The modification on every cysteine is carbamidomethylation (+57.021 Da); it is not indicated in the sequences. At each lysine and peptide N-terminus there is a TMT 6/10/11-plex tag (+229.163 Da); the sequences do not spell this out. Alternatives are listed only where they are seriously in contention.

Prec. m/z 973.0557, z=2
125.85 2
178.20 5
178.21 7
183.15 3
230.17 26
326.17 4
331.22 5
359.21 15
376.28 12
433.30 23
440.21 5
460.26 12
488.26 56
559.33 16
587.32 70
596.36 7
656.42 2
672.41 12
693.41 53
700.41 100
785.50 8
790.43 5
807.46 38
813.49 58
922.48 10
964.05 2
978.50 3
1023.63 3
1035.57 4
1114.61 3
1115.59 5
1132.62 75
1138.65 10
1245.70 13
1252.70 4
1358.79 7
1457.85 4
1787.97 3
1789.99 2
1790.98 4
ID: EEVLLPLDNPYGK
How sure: almost certain
Other contenders: nothing close
Modified residues: only the fixed ones
Formula: C84[13C]8H147N17[15N]2O26
Error: -0.3 ppm
Explained intensity: 95%
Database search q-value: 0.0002
From protein: Uricase (Uox, P25688)
Position in protein: 278-290
Order not shown by the fragments: none
Peak identities: 230.17: tag ion, 326.17: PLD internal, 331.22: a1+, 359.21: b1+, 376.28: y1+, 433.30: y2+, 440.21: PLDN internal, 460.26: a2+, 488.26: b2+, 559.33: a3+, 587.32: b3+, 596.36: y3+, 672.41: a4+, 693.41: y4+, 700.41: b4+, 785.50: a5+, 790.43: y5-NH3+, 807.46: y5+, 813.49: b5+, 922.48: y6+, 964.05: p-H2O++, 1023.63: b7+, 1035.57: y7+, 1114.61: y8-H2O+, 1115.59: y8-NH3+, 1132.62: y8+, 1138.65: b8+, 1245.70: y9+, 1252.70: b9+, 1358.79: y10+, 1457.85: y11+

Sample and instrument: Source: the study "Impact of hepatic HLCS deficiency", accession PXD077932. The sample was taken from Mus musculus. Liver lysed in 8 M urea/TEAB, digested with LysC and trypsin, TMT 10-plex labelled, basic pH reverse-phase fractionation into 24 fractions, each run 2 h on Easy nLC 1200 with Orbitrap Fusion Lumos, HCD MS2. Sample details: run type: fraction series; material: liver; genotype: Hlcs floxed; time: 24 h fasted; tmt mix: eGFP-injected control and iCre-injected Hlcs liver knockout; fraction: 2. Digestion of the proteins employed trypsin. The instrument was Orbitrap Fusion Lumos, and the fragmentation method was HCD.